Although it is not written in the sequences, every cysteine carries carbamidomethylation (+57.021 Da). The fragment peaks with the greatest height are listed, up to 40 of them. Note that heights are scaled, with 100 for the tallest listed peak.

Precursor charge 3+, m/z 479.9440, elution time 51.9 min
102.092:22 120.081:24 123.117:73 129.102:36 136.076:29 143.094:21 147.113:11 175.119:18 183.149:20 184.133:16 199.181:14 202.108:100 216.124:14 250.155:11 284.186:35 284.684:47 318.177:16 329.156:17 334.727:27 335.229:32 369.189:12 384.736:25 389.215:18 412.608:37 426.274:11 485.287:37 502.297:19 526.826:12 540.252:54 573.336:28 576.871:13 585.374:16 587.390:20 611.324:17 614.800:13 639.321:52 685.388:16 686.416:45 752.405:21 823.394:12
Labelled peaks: y1 at 147.11; y3 at 318.18; y4 at 389.22; y5 at 502.30; y6 at 573.34; y7 at 686.42; b3 at 329.16; b5 at 540.25; b6 at 639.32; b7 at 752.41; y1-H2O at 129.10; a6 at 611.32
Potential peptides:
1) RGDPNVIIALAGNK [firm, 99%]
Monoisotopic mass: 1436.8100 Da
Error: +0.1 ppm
Intensity explained: 31%
Cleavages seen: 9 of 13
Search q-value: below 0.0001

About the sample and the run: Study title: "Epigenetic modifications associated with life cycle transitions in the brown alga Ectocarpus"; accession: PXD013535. The sample was sourced from Ectocarpus siliculosus. Recorded for this sample: strain: Ec32; material: histones from isolated nuclei; extract: acid-extracted histones, SDS-PAGE gel band, protease digest. Digestion enzyme: trypsin. Note that the data were acquired on Q Exactive HF-X with HCD fragmentation.